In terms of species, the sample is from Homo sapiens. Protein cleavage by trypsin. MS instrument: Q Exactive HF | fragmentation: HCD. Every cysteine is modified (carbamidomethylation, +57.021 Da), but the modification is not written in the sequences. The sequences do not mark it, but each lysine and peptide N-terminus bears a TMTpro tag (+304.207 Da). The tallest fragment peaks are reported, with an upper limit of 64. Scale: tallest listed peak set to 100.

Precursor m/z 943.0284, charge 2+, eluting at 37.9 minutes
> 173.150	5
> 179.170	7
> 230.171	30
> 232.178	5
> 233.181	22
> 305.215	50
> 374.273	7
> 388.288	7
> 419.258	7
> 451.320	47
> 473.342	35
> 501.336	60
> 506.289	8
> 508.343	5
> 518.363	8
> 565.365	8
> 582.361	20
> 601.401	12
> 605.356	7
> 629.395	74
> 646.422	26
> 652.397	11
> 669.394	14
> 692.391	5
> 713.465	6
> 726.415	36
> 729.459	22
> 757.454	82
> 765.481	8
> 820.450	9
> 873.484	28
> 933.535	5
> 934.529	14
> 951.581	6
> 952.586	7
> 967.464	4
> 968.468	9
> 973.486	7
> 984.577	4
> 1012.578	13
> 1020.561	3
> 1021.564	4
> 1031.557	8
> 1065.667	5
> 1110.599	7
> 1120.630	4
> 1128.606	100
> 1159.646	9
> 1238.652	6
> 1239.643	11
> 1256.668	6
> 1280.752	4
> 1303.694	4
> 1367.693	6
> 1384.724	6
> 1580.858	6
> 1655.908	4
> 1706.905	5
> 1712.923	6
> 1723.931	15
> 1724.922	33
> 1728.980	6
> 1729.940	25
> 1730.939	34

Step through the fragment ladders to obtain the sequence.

The precursor at m/z 943.0284, charge 2+, has a neutral mass of 1884.042 Da.

y-ion ladder, read starting at the C-terminus, from H2O plus a proton (19.018):
y1 451.320: +432.302 = K(+304.21)
y2 582.361: +131.041 = M
y3 669.394: +87.033 = S
y4 726.415: +57.021 = G
y5 873.484: +147.069 = F
y7 1031.557: +158.073 = possibly A + S, or G + T
y8 1128.606: +97.049 = P
y9 1256.668: +128.062 = Q
y10 1384.724: +128.056 = Q
Gap between the last y ion and the whole peptide (MH+): 500.33 = possibly P + V, after taking off the terminal +304.21

The b series is read from the N-terminus and starts from a proton (1.007):
b2 501.336: +500.329 = possibly P + V, after taking off the terminal +304.21
b3 629.395: +128.059 = Q
b4 757.454: +128.059 = Q
b 1012.578: +255.124 = an open gap
b 1159.646: +147.068 = F
b 1303.694: +144.048 = possibly G + S
The gap from the last b ion to the whole peptide (MH+, less water) is 563.34, which corresponds to possibly K(+304.21) + M

From these steps alone: <gap 500.329>QQP<gap 158.073>FGSMK.

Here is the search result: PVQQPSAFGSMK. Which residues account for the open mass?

[TMTpro]-PV accounts for the 500.329 gap (calc. 500.328).
SA accounts for the 158.073 gap (calc. 158.069).
Total: 1884.042 Da calculated, 1884.042 Da from the precursor.

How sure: high, 99%
Ions assigned:
305.215: whole tag
374.273: a1
451.320: y1
473.342: a2
501.336: b2
582.361: y2
601.401: a3
629.395: b3
669.394: y3
726.415: y4
729.459: a4
757.454: b4
873.484: y5
984.577: a7
1012.578: b7
1031.557: y7
1110.599: y8-H2O
1128.606: y8
1159.646: b8
1238.652: y9-H2O
1239.643: y9-NH3
1256.668: y9
1303.694: b10
1367.693: y10-NH3
1384.724: y10